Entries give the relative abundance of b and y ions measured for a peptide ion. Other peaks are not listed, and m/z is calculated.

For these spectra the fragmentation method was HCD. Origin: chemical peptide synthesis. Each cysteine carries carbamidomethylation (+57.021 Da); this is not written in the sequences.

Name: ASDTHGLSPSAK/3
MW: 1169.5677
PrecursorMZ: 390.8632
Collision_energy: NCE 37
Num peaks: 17
147.1128 809 y_1
159.0764 230 b_2
201.6210 50 y_4++
218.1499 559 y_2
305.1819 320 y_3
398.7192 559 y_8++
402.2347 999 y_4
449.2431 80 y_9++
489.2667 430 y_5
506.7565 20 y_10++
512.2100 10 b_5
550.2725 50 y_11++
569.2314 30 b_6
602.3508 140 y_6
659.3723 939 y_7
682.3155 20 b_7
796.4312 130 y_8

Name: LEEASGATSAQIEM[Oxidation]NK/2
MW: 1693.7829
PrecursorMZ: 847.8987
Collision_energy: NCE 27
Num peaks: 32
147.1128 50 y_1
243.1339 999 b_2
261.1557 160 y_2
372.1765 609 b_3
408.1911 320 y_3
443.2137 290 b_4
530.2457 140 b_5
537.2337 569 y_4
583.2795 20 y_11++
587.2672 90 b_6
626.7955 40 y_12++
650.3178 360 y_5
658.3043 170 b_7
662.3141 50 y_13++
726.8354 90 y_14++
759.3519 100 b_8
778.3763 260 y_6
791.3567 20 y_15++
846.3840 40 b_9
849.4135 350 y_7
917.4211 40 b_10
936.4455 569 y_8
1037.4932 789 y_9
1045.4796 60 b_11
1108.5303 240 y_10
1158.5637 40 b_12
1165.5518 669 y_11
1252.5837 669 y_12
1287.6063 30 b_13
1323.6208 270 y_13
1434.6417 40 b_14
1452.6635 130 y_14

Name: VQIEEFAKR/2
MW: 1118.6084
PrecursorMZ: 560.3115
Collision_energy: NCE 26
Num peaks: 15
175.1190 80 y_1
228.1343 719 b_2
303.2139 20 y_2
341.2183 90 b_3
374.2510 40 y_3
446.7480 180 y_7++
470.2609 30 b_4
510.7773 240 y_8++
521.3195 90 y_4
599.3035 10 b_5
650.3621 160 y_5
746.3719 10 b_6
779.4046 430 y_6
892.4887 999 y_7
1020.5472 30 y_8

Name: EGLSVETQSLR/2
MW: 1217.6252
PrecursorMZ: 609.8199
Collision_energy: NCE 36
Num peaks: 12
175.1190 160 y_1
187.0713 280 b_2
288.2030 30 y_2
300.1554 50 b_3
375.2350 120 y_3
503.2936 120 y_4
604.3413 509 y_5
733.3839 999 y_6
832.4523 450 y_7
919.4843 859 y_8
1032.5684 40 y_9
1089.5898 30 y_10

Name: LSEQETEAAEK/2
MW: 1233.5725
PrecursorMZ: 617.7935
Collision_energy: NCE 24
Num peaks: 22
147.1128 200 y_1
201.1234 609 b_2
276.1554 210 y_2
330.1660 170 b_3
347.1925 380 y_3
418.2296 360 y_4
453.2142 190 y_8++
458.2245 220 b_4
517.7355 579 y_9++
547.2722 320 y_5
561.2515 420 y_10++
587.2672 190 b_5
648.3199 839 y_6
688.3148 50 b_6
777.3625 999 y_7
817.3574 60 b_7
888.3945 180 b_8
905.4211 869 y_8
959.4316 60 b_9
1034.4636 799 y_9
1088.4742 70 b_10
1121.4957 759 y_10

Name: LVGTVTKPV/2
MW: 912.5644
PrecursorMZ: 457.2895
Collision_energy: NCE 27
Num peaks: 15
118.0863 20 y_1
213.1598 460 b_2
215.1390 120 y_2
270.1812 50 b_3
343.2340 70 y_3
371.2289 30 b_4
398.7500 10 b_8++
400.7475 20 y_8++
444.2816 100 y_4
470.2973 20 b_5
543.3501 110 y_5
644.3978 60 y_6
699.4399 20 b_7
701.4192 999 y_7
800.4876 100 y_8

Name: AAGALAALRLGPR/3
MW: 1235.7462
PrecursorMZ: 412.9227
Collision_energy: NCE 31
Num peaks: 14
143.0815 120 b_2
175.1190 20 y_1
200.1030 60 b_3
271.1401 20 b_4
329.1932 10 y_3
356.2348 10 y_6++
384.2242 10 b_5
391.7534 30 y_7++
427.2720 150 y_8++
442.2773 20 y_4
483.8140 190 y_9++
519.3326 90 y_10++
547.8433 999 y_11++
583.3618 220 y_12++